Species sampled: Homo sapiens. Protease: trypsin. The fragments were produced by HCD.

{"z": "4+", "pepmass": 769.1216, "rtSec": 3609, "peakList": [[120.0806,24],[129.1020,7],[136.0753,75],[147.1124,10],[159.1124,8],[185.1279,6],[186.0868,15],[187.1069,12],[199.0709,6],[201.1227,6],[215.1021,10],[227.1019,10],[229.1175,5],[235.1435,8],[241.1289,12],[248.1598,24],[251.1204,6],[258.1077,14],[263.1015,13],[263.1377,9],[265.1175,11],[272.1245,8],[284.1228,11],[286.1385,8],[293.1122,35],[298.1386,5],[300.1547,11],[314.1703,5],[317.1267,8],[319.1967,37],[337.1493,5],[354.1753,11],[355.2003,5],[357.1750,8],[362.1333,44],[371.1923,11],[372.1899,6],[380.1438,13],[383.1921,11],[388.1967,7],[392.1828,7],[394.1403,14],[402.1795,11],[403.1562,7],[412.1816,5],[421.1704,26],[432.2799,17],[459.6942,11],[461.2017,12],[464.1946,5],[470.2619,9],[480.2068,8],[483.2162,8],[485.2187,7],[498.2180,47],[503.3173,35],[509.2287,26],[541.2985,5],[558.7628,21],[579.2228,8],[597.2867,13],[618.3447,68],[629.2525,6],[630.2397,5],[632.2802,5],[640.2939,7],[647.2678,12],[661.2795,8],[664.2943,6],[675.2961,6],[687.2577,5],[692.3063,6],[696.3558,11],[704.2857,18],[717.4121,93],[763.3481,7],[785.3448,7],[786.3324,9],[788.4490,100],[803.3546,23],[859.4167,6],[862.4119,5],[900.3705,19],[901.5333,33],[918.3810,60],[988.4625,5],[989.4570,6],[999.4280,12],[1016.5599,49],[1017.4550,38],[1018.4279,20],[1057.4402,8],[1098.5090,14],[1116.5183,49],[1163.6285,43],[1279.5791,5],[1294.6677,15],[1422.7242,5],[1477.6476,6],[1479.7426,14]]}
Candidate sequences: {"QEYPEGVDVVYESVGGAMFDLAVDALATK": "99%"}
Elemental formula: C137H209N31O47S; Monoisotopic mass: 3072.4638 Da; Precursor mass error: -2.1 ppm; Share of listed intensity explained: 81%; Backbone bonds with an ion: 23 of 28; Protein: Prostaglandin reductase 3 (PTGR3, Q8N4Q0); Location: 235-263; Species: Homo sapiens; Neutral mass: 3072.457 Da
Ion assignments: {"147.1124": "y1", "248.1598": "y2", "319.1967": "y3", "432.2799": "y4", "503.3173": "y5", "618.3447": "y6", "717.4121": "y7", "788.4490": "y8", "901.5333": "y9", "1016.5599": "y10", "1163.6285": "y11", "1294.6677": "y12", "1422.7242": "y14", "1479.7426": "y15", "258.1077": "b2", "421.1704": "b3", "647.2678": "b5", "704.2857": "b6", "803.3546": "b7", "918.3810": "b8", "1017.4550": "b9", "1116.5183": "b10", "1279.5791": "b11", "129.1020": "y1-18", "403.1562": "b3-18", "629.2525": "b5-18", "630.2397": "b5-17", "687.2577": "b6-17", "785.3448": "b7-18", "786.3324": "b7-17", "900.3705": "b8-18", "1098.5090": "b10-18", "1477.6476": "b13-18", "989.4570": "a9", "159.1124": "int. SV-28", "185.1279": "int. LA", "186.0868": "int. GGA", "187.1069": "int. SV", "201.1227": "int. DL-28", "215.1021": "int. VD", "227.1019": "int. PE", "229.1175": "int. DL", "235.1435": "int. VY-28", "263.1015": "int. FD", "263.1377": "int. VY", "265.1175": "int. EY-28", "272.1245": "int. GVD", "284.1228": "int. PEG", "286.1385": "int. EGV", "293.1122": "int. EY", "300.1547": "int. DLA", "314.1703": "int. VDV", "317.1267": "int. GGAM", "357.1750": "int. AVDA", "362.1333": "int. YES-18", "371.1923": "int. GVDV", "380.1438": "int. YES", "383.1921": "int. PEGV", "392.1828": "int. VYE", "394.1403": "int. MFD", "498.2180": "int. PEGVD", "597.2867": "int. PEGVDV", "120.0806": "Imm-F", "136.0753": "Imm-Y"}